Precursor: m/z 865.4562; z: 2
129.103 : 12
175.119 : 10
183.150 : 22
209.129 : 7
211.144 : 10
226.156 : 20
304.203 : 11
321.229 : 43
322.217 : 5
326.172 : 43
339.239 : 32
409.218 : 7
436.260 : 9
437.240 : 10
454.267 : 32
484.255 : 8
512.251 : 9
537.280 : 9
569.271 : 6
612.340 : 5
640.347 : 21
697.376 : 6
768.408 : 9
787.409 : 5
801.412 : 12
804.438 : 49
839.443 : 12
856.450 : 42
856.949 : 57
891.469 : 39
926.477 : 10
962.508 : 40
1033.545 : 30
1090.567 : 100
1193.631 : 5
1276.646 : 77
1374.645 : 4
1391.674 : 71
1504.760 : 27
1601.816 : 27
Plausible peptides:
1) KPIDWGAASPAVQSFR (confidence 99%)
Modifications: none | Chemical formula: C79H120N22O22 | Calculated mass: 1728.8948 Da | Error: +1.8 ppm | Cleavages seen: 12 of 15 | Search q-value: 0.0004 | Measured neutral mass: 1728.898 Da | Order not shown by the fragments: P10-V12, S14-F15
Labelled peaks:
175.12	y1
183.15	int PI-CO
209.13	b2-NH3
211.14	int PI
226.16	b2
321.23	b3-H2O
322.22	b3-NH3
326.17	int PID
339.24	b3
409.22	y3
436.26	b4-H2O
437.24	b4-NH3
454.27	b4
512.25	int PIDW
537.28	y4
569.27	int PIDWG
640.35	b5
697.38	b6
768.41	b7
787.41	y7-NH3
801.41	y15²⁺
804.44	y7
839.44	b8
856.45	precursor-H2O²⁺
856.95	precursor-NH3²⁺
891.47	y8
926.48	b9
962.51	y9
1033.55	y10
1090.57	y11
1193.63	b12
1276.65	y12
1374.65	y13-NH3
1391.67	y13
1504.76	y14
1601.82	y15

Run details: The sample was prepared from Homo sapiens. The sample: material: lens fiber cells; extract: urea-insoluble fraction. The proteins were cleaved with trypsin. Mass spectrometer: Q Exactive. Fragmentation method: HCD.